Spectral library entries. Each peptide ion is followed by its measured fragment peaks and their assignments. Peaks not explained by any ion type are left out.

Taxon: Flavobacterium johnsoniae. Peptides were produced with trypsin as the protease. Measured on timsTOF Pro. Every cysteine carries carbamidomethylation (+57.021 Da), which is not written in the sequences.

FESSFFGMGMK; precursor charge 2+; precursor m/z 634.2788
* 1121.488 = 4 = y10+ isotope
* 1120.475 = 3 = y10+
* 991.436 = 100 = y9+
* 904.397 = 6 = y8+
* 670.302 = 23 = y6+
* 625.270 = 6 = precursor-H2O++
* 598.247 = 4 = b5+
* 523.234 = 32 = y5+
* 352.166 = 3 = internal FFG
* 346.139 = 5 = b3-H2O+
* 335.174 = 18 = y3+
* 322.141 = 8 = internal SSF
* 277.119 = 9 = b2+
* 249.121 = 13 = a2+
P(correct): 0.99